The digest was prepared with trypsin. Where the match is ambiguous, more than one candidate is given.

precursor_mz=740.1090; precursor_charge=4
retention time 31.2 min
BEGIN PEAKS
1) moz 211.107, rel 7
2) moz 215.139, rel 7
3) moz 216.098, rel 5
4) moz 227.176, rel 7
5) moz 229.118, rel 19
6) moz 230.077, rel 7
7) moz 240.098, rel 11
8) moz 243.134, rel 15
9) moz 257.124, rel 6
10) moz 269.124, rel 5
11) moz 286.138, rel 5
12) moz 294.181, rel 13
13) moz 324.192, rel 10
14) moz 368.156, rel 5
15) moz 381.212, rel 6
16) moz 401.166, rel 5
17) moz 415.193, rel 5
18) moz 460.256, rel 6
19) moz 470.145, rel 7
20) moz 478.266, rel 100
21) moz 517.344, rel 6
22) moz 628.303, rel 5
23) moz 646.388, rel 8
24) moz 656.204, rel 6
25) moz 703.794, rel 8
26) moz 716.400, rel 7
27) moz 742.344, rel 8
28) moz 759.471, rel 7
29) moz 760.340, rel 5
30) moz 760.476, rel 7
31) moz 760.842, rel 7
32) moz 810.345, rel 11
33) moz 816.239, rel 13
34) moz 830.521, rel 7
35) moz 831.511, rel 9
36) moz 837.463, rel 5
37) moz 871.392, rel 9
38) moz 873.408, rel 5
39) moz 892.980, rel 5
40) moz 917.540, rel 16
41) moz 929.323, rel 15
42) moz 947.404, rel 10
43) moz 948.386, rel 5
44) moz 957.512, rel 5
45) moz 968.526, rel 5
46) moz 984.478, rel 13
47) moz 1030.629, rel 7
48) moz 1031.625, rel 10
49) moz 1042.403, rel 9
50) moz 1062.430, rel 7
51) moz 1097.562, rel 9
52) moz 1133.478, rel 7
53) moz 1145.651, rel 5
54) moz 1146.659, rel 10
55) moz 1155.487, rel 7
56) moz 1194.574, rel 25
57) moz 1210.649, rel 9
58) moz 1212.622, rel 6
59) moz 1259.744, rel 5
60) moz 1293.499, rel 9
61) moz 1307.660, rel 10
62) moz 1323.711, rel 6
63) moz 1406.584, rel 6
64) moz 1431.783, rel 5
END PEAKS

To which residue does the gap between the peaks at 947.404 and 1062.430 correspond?
Gap: 115.026 | Match: aspartate (D) | Residue mass: 115.027

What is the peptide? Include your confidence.
EVLENLRENDLLILC(cam)ADHGC(cam)DPSFK, near certain

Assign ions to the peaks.
m/z 211.107: b2-H2O
m/z 215.139: internal LE-CO
m/z 227.176: internal LL
m/z 229.118: b2
m/z 230.077: internal ND
m/z 243.134: internal LE
m/z 294.181: y2
m/z 324.192: b3-H2O
m/z 381.212: y3
m/z 460.256: y4-H2O
m/z 470.145: internal DHGC(cam)
m/z 478.266: y4
m/z 703.794: y12++
m/z 760.340: y13++
m/z 760.842: y13++ isotope
m/z 810.345: y7
m/z 947.404: y8
m/z 1062.430: y9
m/z 1097.562: b9
m/z 1133.478: y10
m/z 1194.574: b10-H2O
m/z 1293.499: y11
m/z 1307.660: b11-H2O
m/z 1406.584: y12
Likely interfering peptide: ASQQQELGDLDLSALETLKR, charge 3, m/z 739.06; its peaks: b4 415.193, y4 517.344, y5 646.388, y6 759.471, y8 917.540, y9 1030.629, y10 1145.651